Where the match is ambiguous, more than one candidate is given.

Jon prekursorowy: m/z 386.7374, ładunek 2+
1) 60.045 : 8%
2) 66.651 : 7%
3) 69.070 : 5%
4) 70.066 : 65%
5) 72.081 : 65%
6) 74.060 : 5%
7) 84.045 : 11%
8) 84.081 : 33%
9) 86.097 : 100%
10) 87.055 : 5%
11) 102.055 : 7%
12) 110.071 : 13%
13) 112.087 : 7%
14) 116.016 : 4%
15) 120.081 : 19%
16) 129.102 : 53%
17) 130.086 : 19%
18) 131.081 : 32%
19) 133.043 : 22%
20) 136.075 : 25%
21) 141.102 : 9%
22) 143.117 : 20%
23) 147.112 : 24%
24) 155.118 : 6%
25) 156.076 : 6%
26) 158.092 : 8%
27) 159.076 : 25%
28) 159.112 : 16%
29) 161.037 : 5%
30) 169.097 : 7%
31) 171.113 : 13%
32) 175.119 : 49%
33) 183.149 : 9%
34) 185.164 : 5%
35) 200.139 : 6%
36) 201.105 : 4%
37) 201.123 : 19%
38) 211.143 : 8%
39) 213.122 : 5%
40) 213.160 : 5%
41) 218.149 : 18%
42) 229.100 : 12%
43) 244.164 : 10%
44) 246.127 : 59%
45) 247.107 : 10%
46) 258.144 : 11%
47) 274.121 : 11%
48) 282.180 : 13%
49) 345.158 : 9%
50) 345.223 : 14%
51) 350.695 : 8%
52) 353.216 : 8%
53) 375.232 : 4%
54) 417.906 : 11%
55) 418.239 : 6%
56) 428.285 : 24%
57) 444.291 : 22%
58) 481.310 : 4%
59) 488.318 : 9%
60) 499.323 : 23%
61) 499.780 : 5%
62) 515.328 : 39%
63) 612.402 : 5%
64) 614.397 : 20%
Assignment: SAVAVGLR (confidence 98%)
PTMs: none
Theoretical neutral mass: 771.4603 Da
Precursor error: -0.1 ppm
Share of listed intensity explained: 36%
Backbone bonds with an ion: 5 of 7
Organism: Mus musculus
Residues the ladder does not order: S1-A2, G6-L7
Peak annotations:
- 175.119: y1
- 345.223: y3
- 444.291: y4
- 515.328: y5
- 614.397: y6
- 159.076: b2
- 258.144: b3
- 158.092: y1-17
- 60.045: a1
- 131.081: a2
- 72.081: imm. V
- 86.097: imm. L/I
- 112.087: imm. R-17

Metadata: The sample comes from Mus musculus. Sample details: genotype: wild type. The peptides result from digestion with trypsin. Note that the data were acquired on Q Exactive Plus with HCD fragmentation.